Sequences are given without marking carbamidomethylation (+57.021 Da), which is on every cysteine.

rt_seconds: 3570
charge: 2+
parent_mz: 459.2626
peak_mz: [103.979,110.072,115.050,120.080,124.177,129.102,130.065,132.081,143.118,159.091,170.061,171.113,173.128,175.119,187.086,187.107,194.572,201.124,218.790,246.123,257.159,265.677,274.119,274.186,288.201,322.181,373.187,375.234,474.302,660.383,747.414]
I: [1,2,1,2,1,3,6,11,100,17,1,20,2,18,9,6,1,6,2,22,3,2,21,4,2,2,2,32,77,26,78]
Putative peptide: GISWVTVR
Posterior probability: 99%
Mods: none; Bonds covered: 6 of 7; Protein's organism: Drosophila melanogaster; Neutral mass: 916.511 Da; Order not shown by the fragments: G1-I2
Fragment ions: a2 at 143.118; W immonium at 159.091; b2 at 171.113; internal-IS-CO at 173.128; y1 at 175.119; internal-IS at 201.124; internal-SW-CO at 246.123; y2-NH3 at 257.159; internal-SW at 274.119; y2 at 274.186; y5-NH3(2+) at 322.181; internal-SWV at 373.187; y3 at 375.234; y4 at 474.302; y5 at 660.383; y6 at 747.414

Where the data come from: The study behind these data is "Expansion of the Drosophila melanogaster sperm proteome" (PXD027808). Organism of origin: Drosophila melanogaster. Sample details: strain: w1118; material: sperm from seminal vesicles; time: 7 days old; medium: cornmeal medium. Enzymatic digestion was performed using trypsin. The measurements were made on Q Exactive.